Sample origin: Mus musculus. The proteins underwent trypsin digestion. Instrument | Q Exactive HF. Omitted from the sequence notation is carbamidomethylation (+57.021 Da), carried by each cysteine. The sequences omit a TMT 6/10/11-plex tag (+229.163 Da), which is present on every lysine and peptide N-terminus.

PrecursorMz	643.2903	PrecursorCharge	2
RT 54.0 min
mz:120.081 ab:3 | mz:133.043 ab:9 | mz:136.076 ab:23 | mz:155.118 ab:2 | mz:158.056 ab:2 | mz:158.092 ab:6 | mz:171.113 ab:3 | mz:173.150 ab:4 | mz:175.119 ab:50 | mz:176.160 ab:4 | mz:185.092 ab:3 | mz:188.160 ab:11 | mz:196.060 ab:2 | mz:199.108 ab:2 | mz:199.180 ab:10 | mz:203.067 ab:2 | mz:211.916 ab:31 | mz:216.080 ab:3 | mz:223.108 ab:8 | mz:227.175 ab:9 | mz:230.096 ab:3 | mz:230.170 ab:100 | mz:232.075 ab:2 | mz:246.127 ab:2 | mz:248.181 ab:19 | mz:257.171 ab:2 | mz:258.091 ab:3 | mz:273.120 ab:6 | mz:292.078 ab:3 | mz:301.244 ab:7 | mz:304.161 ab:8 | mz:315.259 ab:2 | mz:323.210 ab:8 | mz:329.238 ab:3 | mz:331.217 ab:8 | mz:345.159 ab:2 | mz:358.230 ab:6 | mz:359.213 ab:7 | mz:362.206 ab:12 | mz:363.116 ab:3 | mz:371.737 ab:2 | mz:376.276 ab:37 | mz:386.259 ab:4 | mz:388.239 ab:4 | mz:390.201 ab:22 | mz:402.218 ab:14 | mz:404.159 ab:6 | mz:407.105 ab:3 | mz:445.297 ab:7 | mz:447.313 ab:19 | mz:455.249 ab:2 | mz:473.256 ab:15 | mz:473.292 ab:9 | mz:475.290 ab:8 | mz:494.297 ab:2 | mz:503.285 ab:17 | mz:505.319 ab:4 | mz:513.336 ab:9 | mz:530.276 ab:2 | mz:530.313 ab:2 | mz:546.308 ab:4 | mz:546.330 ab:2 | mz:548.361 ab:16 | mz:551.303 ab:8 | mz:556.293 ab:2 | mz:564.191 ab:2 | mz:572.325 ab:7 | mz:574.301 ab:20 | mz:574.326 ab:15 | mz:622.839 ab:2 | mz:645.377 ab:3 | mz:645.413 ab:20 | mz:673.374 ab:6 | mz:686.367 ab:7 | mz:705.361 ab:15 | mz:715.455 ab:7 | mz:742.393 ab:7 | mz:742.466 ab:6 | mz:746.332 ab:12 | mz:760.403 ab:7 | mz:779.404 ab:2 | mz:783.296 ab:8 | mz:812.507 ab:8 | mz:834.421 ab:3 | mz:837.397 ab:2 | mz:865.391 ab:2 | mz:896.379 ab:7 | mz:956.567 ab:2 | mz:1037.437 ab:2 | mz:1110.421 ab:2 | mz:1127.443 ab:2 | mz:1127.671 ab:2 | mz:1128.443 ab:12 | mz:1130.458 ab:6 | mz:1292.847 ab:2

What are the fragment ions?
{"133.043": "imm C(cam)", "158.092": "y1-NH3", "175.119": "y1", "230.170": "intact tag", "273.120": "y2-NH3", "362.206": "a1", "363.116": "int AMC", "390.201": "b1", "404.159": "y3-NH3", "407.105": "int CMD", "475.290": "a2", "503.285": "b2", "546.330": "a3", "564.191": "y4-NH3", "574.326": "b3", "705.361": "b4", "783.296": "y6", "837.397": "a5", "865.391": "b5", "896.379": "y7"}

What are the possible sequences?
CIAMCMDR
Posterior probability: 99%

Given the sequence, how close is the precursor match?
Compared with the calculated m/z (643.2898), the error amounts to +0.8 ppm.